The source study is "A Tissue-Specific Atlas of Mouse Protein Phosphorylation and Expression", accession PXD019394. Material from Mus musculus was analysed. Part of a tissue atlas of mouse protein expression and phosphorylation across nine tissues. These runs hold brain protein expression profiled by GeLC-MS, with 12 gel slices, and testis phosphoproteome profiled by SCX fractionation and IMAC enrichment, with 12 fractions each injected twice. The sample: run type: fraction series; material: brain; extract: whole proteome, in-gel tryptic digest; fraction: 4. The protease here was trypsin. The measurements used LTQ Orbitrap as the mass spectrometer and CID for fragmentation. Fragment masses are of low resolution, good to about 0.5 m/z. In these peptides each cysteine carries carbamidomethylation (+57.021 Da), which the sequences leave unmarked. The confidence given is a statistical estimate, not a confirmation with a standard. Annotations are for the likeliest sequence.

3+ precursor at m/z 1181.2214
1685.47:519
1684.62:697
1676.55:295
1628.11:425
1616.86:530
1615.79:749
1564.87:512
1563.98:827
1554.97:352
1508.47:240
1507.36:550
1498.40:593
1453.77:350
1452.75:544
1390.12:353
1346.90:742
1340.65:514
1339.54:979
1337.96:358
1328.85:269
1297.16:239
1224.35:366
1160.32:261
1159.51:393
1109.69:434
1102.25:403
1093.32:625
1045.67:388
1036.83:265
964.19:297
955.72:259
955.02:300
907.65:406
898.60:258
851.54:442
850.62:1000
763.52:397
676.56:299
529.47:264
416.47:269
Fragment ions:
416.47	y3
529.47	y4
676.56	y5
763.52	y6
850.62	y7
851.54	y7 iso1
898.60	b17-18(2+)
907.65	b17(2+)
955.02	b18-18(2+)
964.19	b18(2+)
1045.67	b19(2+)
1093.32	b20-18(2+) or y18(2+)
1102.25	b20(2+)
1109.69	y9
1159.51	b21(2+)
1224.35	y10
1297.16	b23(2+)
1337.96	y22(2+) or b24-18(2+)
1339.54	y11
1340.65	y11 iso1
1346.90	b24(2+)
1390.12	b25(2+)
1452.75	y12
1453.77	y12 iso1
1498.40	b27-18(2+)
1507.36	b27(2+)
1554.97	b28-18(2+)
1563.98	b28(2+)
1615.79	y13
1616.86	y13 iso1
1628.11	b29(2+)
1684.62	b30(2+)
Top candidate: GTNDDGHVANFVETEQVIYLDDCVSSFIQIR
Confidence: confident, 99%
PTMs: only the fixed ones
Formula: C153H233N41O54S
Monoisotopic mass: 3540.6467 Da
Precursor error: -1.2 ppm
Explained intensity: 85%
Bonds covered: 14 of 30